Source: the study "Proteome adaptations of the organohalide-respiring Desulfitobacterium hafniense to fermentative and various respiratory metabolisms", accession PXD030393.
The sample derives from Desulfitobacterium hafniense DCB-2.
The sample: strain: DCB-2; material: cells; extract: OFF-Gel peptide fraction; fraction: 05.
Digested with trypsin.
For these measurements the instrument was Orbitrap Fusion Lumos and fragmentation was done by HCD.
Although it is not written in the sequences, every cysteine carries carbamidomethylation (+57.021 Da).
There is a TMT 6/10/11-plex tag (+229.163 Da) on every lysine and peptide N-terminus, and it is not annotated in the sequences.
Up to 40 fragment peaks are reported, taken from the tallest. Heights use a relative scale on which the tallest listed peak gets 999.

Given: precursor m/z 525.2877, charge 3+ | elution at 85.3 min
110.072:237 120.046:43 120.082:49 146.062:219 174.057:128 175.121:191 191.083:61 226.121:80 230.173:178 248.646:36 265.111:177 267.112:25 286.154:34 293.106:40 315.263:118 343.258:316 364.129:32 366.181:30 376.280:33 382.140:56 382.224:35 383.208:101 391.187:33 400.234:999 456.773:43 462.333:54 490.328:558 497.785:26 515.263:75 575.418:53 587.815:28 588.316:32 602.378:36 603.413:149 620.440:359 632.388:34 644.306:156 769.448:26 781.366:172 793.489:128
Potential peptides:
  IFIW[Trp->Kynurenin]HEDPQR - fairly confident, 90%
Modifications: oxidation to kynurenine on W4 | Calculated mass: 1572.8252 Da | Precursor mass error: +10.2 ppm | Intensity explained: 76% | From protein: UDP-N-acetylmuramate--L-alanine ligase (murC, Q24ZG1) | Position in protein: 210-219 | Neutral mass: 1572.841 Da | Residues whose order the peaks leave open: P8-Q9
Matched peaks: 175.121 [y1]; 400.234 [y3]; 515.263 [y4]; 644.306 [y5]; 781.366 [y6]; 391.187 [y6(2+)]; 343.258 [b1]; 490.328 [b2]; 603.413 [b3]; 793.489 [b4]; 587.815 [b7(2+)]; 286.154 [y2-NH3]; 382.224 [y3-H2O]; 383.208 [y3-NH3]; 456.773 [b5-H2O(2+)]; 315.263 [a1]; 462.333 [a2]; 575.418 [a3]; 226.121 [int(PQ)]; 267.112 [int(HE)]; 364.129 [int(HED-H2O)]; 382.140 [int(HED)]; 110.072 [immonium H]; 120.082 [immonium F]; 230.173 [whole tag]; 588.316 [b7(2+)+i]